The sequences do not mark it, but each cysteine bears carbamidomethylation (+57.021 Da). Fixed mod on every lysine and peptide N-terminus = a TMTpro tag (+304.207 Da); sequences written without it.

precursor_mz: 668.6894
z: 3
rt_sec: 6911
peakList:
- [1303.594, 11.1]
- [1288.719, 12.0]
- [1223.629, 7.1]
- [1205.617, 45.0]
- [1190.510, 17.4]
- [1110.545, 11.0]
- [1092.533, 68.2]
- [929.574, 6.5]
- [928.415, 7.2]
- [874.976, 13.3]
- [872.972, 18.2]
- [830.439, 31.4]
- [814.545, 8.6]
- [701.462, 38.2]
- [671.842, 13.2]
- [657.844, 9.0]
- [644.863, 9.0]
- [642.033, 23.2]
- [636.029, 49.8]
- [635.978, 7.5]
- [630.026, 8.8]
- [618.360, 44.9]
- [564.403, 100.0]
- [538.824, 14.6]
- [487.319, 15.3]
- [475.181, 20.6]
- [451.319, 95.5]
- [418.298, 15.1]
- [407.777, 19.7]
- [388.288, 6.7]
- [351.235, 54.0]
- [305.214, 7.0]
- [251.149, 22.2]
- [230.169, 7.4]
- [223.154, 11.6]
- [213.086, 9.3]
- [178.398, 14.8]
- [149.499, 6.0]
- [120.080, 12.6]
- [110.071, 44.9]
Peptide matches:
#1 IS(+79.97)MPDFDLHLK [99%]
Elemental formula: C76[13C]14H145N16[15N]4O26PS | Calculated mass: 2003.0448 Da | Precursor mass error: +0.8 ppm | Cleavages seen: 8 of 10 | Source protein: Neuroblast differentiation-associated protein AHNAK (AHNAK, Q09666)
Assignments: 451.319: y1 | 564.403: y2 | 701.462: y3 | 351.235: y3++ | 814.545: y4 | 407.777: y4++ | 929.574: y5 | 538.824: y6++ | 1288.719: y8 | 644.863: y8++ | 418.298: b1 | 928.415: b5 | 1190.510: b7 | 1303.594: b8 | 487.319: b2-H3PO4 | 618.360: b3-H3PO4 | 830.439: b5-H3PO4 | 1092.533: b7-H3PO4 | 1205.617: b8-H3PO4 | 671.842: b9-H3PO4++ | 636.029: p-H3PO4+++ | 213.086: int. PD | 223.154: int. LH-CO | 251.149: int. LH | 475.181: int. PDFD | 110.071: immonium H | 120.080: immonium F | 305.214: tag ion

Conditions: Taxon: Homo sapiens. Recorded for this sample: extract: phosphopeptide enrichment (Fe-NTA). Digestion was done with trypsin. Mass spectrometer: Orbitrap Fusion Lumos. Fragmentation method: HCD.